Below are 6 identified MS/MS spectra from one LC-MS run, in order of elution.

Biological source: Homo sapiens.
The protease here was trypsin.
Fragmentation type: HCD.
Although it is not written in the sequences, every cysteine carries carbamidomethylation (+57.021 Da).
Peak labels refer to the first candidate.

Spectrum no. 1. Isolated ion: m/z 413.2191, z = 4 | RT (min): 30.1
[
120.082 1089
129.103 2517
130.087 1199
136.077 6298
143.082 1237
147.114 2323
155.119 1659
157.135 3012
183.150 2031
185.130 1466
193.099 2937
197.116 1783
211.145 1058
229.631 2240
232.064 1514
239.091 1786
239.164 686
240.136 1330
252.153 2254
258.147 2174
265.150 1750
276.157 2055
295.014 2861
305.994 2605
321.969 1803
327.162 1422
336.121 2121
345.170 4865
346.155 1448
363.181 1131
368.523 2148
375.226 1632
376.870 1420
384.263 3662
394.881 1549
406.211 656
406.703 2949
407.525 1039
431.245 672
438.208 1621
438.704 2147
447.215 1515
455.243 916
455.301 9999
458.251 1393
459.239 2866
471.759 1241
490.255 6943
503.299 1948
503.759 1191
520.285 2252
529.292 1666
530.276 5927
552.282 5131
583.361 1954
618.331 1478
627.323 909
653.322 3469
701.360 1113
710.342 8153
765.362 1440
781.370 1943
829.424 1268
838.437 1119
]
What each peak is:
y_1: 147.114
y_2: 276.157
y_4: 503.299
y_4²⁺: 252.153
y_5: 618.331
y_6: 765.362
y_7²⁺: 447.215
y_8²⁺: 503.759
y_9²⁺: 552.282
y_9³⁺: 368.523
b_3: 363.181
y_1-H2O: 129.103
y_1-NH3: 130.087
y_2-H2O: 258.147
y_6-CH4SO: 701.360
y_7-CH4SO: 829.424
y_7-H2O²⁺: 438.208
y_7-NH3²⁺: 438.704
y_8-CH4SO²⁺: 471.759
y_9-CH4SO²⁺: 520.285
b_3-H2O: 345.170
b_3-NH3: 346.155
b_4-H2O: 458.251
b_4-NH3: 459.239
b_4-H2O²⁺: 229.631
b_5-H2O: 529.292
b_5-NH3: 530.276
b_5-H2O²⁺: 265.150
b_6-NH3: 627.323
Proposed peptide: QPHLAPLQM[+15.9949]DAREK, probability 0.99
Modified residues: oxidation on M9
Share of listed intensity explained: 41%
Cleavages seen: 9 of 13
From protein: AT-rich interactive domain-containing protein 3B (ARID3B, Q8IVW6)
Taxon: Homo sapiens

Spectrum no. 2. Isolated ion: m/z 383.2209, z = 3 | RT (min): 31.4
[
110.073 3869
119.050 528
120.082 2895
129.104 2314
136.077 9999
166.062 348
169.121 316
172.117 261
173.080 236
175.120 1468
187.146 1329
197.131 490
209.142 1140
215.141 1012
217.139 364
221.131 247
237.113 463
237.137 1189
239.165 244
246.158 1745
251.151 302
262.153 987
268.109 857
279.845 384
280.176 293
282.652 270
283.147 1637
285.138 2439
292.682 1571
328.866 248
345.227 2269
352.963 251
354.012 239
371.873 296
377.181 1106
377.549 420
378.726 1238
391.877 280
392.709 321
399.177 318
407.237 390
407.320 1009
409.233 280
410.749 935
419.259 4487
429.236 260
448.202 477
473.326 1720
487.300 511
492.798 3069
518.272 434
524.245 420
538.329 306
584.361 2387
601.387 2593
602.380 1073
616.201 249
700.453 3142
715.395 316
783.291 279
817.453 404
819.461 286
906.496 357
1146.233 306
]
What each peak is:
y_1: 175.120
y_2: 246.158
y_3: 345.227
y_4: 473.326
y_5: 601.387
y_6: 700.453
y_7²⁺: 419.259
y_7³⁺: 279.845
y_8²⁺: 492.798
y_8³⁺: 328.866
b_3: 448.202
y_5-NH3: 584.361
y_5-NH3²⁺: 292.682
y_7-NH3²⁺: 410.749
a_2: 283.147
parent-NH3³⁺: 377.549
HV-CO internal: 209.142
HV internal: 237.137
FH internal: 285.138
immonium H: 110.073
immonium F: 120.082
immonium Y: 136.077
Proposed peptide: YFHVQKVAR, probability 0.99
Modified residues: none
Share of listed intensity explained: 70%
Cleavages seen: 8 of 8
From protein: AT-rich interactive domain-containing protein 3B (ARID3B, Q8IVW6)
Taxon: Homo sapiens

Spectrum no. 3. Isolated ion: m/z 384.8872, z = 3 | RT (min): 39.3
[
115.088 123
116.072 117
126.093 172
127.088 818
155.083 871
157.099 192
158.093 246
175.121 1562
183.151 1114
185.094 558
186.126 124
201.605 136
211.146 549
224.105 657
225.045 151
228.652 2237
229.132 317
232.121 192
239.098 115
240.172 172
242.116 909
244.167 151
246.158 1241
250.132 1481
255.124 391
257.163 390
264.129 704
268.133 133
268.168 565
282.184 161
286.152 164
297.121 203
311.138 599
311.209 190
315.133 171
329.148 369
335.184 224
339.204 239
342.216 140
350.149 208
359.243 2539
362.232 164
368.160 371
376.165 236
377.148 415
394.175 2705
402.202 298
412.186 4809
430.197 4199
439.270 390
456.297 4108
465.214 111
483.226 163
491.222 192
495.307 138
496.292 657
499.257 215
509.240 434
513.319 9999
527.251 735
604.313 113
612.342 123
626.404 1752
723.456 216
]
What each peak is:
y_1: 175.121
y_2: 246.158
y_3: 359.243
y_4: 456.297
y_4²⁺: 228.652
y_5: 513.319
y_5²⁺: 257.163
y_6: 626.404
y_7: 723.456
y_7²⁺: 362.232
b_2: 185.094
b_3: 242.116
b_4: 329.148
b_5: 430.197
b_6: 527.251
y_1-NH3: 158.093
y_2-NH3: 229.132
y_3-NH3: 342.216
y_4-NH3: 439.270
y_5-NH3: 496.292
b_3-H2O: 224.105
b_4-H2O: 311.138
b_5-H2O: 412.186
b_6-H2O: 509.240
a_2: 157.099
a_5: 402.202
a_6: 499.257
GP-CO internal: 127.088
GP internal: 155.083
PL-CO internal: 183.151
PL internal: 211.146
PLG internal: 268.168
PLA internal: 282.184
GPLA internal: 339.204
Proposed peptide: PSGSTPLGPLAR, probability 0.99
Modified residues: none
Share of listed intensity explained: 82%
Cleavages seen: 10 of 11
From protein: AT-rich interactive domain-containing protein 3B (ARID3B, Q8IVW6)
Taxon: Homo sapiens

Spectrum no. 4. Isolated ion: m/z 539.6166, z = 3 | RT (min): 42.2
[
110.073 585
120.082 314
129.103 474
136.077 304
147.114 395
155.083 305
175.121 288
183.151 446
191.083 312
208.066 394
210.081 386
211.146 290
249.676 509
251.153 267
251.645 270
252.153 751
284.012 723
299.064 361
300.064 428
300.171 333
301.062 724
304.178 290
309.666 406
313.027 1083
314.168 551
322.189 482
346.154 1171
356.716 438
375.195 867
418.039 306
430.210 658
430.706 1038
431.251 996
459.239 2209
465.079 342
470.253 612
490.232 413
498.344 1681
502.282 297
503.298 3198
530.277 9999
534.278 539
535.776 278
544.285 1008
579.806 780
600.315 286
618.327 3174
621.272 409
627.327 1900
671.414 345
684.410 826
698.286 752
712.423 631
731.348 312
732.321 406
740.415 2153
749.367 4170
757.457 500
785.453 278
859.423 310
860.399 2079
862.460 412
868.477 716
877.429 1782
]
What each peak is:
y_1: 147.114
y_4: 503.298
y_4²⁺: 252.153
y_5: 618.327
y_5²⁺: 309.666
y_6: 749.367
y_7: 877.429
y_9²⁺: 544.285
y_10²⁺: 579.806
y_12³⁺: 470.253
b_3: 346.154
b_4: 459.239
b_5: 530.277
b_6: 627.327
b_6²⁺: 314.168
b_7: 740.415
b_8: 868.477
y_1-H2O: 129.103
y_5-H2O: 600.315
y_7-H2O: 859.423
y_7-NH3: 860.399
y_7-H2O²⁺: 430.210
y_7-NH3²⁺: 430.706
y_9-NH3²⁺: 535.776
b_2-H2O: 191.083
a_5: 502.282
a_7: 712.423
PL-CO internal: 183.151
PL internal: 211.146
HL internal: 251.153
HLA internal: 322.189
immonium H: 110.073
Proposed peptide: [-17.0265]-QPHLAPLQMDAREK, probability 0.99
Modified residues: cyclisation to pyroglutamate on the N-terminus
Share of listed intensity explained: 72%
Cleavages seen: 10 of 13
From protein: AT-rich interactive domain-containing protein 3B (ARID3B, Q8IVW6)
Taxon: Homo sapiens

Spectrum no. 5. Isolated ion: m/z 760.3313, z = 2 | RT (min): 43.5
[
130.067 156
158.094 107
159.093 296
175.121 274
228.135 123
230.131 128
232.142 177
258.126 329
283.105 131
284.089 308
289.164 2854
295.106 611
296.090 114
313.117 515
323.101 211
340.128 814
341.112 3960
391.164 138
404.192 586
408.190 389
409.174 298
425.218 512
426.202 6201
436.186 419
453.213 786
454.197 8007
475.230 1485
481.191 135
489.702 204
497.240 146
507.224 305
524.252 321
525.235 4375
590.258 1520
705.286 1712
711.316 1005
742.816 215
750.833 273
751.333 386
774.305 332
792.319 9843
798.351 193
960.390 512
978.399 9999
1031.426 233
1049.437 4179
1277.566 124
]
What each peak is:
y_1: 175.121
y_2: 232.142
y_3: 289.164
y_4: 404.192
y_5: 475.230
y_6: 590.258
y_7: 705.286
y_8: 792.319
y_9: 978.399
y_9²⁺: 489.702
y_10: 1049.437
y_1-NH3: 158.094
y_8-H2O: 774.305
y_9-H2O: 960.390
y_9-NH3²⁺: 481.191
y_10-H2O: 1031.426
b_3-H2O: 283.105
b_3-NH3: 284.089
b_4-H2O: 340.128
b_4-NH3: 341.112
b_5-H2O: 453.213
b_5-NH3: 454.197
b_6-H2O: 524.252
b_6-NH3: 525.235
b_7-NH3: 711.316
b_8-NH3: 798.351
GGL internal: 228.135
AW-CO internal: 230.131
AW internal: 258.126
immonium W: 159.093
Proposed peptide: QN[+0.9840]GGLAWSDDADGGR, probability 0.99
Modified residues: deamidation on N2
Share of listed intensity explained: 83%
Cleavages seen: 10 of 14
From protein: AT-rich interactive domain-containing protein 3B (ARID3B, Q8IVW6)
Taxon: Homo sapiens

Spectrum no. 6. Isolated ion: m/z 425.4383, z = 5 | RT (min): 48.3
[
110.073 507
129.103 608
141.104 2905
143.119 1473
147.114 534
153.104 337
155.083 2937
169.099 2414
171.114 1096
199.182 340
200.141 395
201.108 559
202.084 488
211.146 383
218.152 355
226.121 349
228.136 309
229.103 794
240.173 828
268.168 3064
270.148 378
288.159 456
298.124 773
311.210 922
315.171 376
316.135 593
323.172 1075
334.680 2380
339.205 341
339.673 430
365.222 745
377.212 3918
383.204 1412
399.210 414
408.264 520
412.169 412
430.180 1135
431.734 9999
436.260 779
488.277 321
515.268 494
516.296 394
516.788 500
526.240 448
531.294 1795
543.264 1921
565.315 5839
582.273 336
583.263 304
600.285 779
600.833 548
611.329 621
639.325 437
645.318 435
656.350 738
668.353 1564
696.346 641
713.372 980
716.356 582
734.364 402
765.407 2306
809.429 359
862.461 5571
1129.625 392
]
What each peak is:
y_1: 147.114
y_2: 218.152
y_5: 531.294
y_6: 668.353
y_6²⁺: 334.680
y_7: 765.407
y_7²⁺: 383.204
y_8: 862.461
y_8²⁺: 431.734
y_8³⁺: 288.159
y_9²⁺: 488.277
y_10²⁺: 516.788
y_11: 1129.625
y_11²⁺: 565.315
y_11³⁺: 377.212
y_12²⁺: 600.833
b_2: 171.114
b_3: 268.168
b_4: 399.210
b_6: 600.285
b_7: 713.372
y_1-H2O: 129.103
y_2-H2O: 200.141
b_2-H2O: 153.104
b_6-H2O: 582.273
b_6-NH3: 583.263
b_7-NH3: 696.346
b_8-NH3: 809.429
a_2: 143.119
a_3: 240.173
AP-CO internal: 141.104
PG internal: 155.083
AP internal: 169.099
PM-CO internal: 201.108
SN internal: 202.084
LP internal: 211.146
APG internal: 226.121
NL internal: 228.136
PM internal: 229.103
PMS-H2O internal: 298.124
SNL internal: 315.171
PMS internal: 316.135
PAPG internal: 323.172
APGL internal: 339.205
PGLP internal: 365.222
PMSN internal: 430.180
PAPGL internal: 436.260
PMSNL internal: 543.264
PPHGQQ internal: 645.318
PMSNLL internal: 656.350
immonium H: 110.073
Proposed peptide: VAPMSNLLPAPGLPPHGQQAK, probability 0.99
Modified residues: none
Share of listed intensity explained: 92%
Cleavages seen: 15 of 20
From protein: AT-rich interactive domain-containing protein 3B (ARID3B, Q8IVW6)
Taxon: Homo sapiens